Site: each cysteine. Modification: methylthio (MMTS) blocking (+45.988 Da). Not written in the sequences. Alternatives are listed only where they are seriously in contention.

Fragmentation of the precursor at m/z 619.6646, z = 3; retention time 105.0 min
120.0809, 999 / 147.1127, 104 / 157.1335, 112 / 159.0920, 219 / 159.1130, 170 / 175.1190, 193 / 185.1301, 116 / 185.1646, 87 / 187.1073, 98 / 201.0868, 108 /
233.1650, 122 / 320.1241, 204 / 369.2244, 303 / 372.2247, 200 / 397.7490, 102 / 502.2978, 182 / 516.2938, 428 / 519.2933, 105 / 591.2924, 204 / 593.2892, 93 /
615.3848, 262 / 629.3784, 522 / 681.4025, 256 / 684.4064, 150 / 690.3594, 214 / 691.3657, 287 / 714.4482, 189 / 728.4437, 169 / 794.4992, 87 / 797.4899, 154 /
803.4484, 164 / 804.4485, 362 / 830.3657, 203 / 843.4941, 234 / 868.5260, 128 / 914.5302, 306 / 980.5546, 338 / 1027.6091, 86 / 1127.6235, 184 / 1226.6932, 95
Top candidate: SVQNDSQALAEVLNQLK (0.99)
Molecular formula: C78H133N23O29 | Calculated mass: 1855.9640 Da | Precursor mass error: +4.3 ppm | Intensity explained: 23% | Cleavages seen: 9 of 16 | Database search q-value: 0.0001 | From protein: Desmoplakin (Dsp, F1LMV6) | Protein positions: 718-734 | Protein's organism: Rattus norvegicus | Observed mass: 1855.972 Da | Order not shown by the fragments: S1-V2, Q3-S6, Q7-A8, N14-L16
Ion assignments: y8 914.5302; y5 615.3848; y7 843.4941; b8 830.3657; y6 714.4482; y4 502.2978; a2 159.1130; y1 147.1127; b2 187.1073; y11 1226.6932; y9 1027.6091
Another precursor seems to contribute: SLRPGVAIADFVIFPPR, charge 3, m/z 619.03; its peaks: y1 175.1190; y3 369.2244; y4 516.2938; y5 629.3784; b7 681.4025; y6 728.4437; b10 980.5546; b11 1127.6235

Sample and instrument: The sample analysed here came from Rattus norvegicus. Enzymatic digestion was performed using trypsin. Acquisition: HCD on Orbitrap Exploris 480.